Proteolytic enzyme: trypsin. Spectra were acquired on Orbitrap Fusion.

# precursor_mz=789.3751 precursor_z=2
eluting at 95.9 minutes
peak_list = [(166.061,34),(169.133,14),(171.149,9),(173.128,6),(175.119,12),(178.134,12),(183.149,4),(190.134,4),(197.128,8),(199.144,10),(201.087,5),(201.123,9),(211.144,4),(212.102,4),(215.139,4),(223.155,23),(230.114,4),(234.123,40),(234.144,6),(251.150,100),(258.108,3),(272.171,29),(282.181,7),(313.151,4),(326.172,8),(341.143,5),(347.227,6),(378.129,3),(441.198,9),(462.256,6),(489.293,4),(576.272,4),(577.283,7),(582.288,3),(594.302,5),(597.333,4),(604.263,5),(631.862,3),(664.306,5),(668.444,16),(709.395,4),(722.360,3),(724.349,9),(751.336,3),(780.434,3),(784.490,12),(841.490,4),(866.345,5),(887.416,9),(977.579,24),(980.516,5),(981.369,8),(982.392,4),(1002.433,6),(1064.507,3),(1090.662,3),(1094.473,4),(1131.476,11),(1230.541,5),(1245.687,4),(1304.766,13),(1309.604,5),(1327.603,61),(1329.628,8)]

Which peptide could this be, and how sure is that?
LHPVEDYFDDLSK
Estimated confidence: firm, 99%
Alternative assignments: none found

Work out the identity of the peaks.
[(223.155, "a2"), (234.144, "y2"), (251.150, "b2"), (326.172, "internal-PVE"), (347.227, "y3"), (378.129, "internal-FDD"), (441.198, "internal-PVED"), (462.256, "y4"), (577.283, "y5"), (604.263, "internal-PVEDY"), (664.306, "y11^2+"), (724.349, "y6"), (887.416, "y7"), (1002.433, "y8"), (1131.476, "y9"), (1230.541, "y10"), (1309.604, "y11-H2O"), (1327.603, "y11")]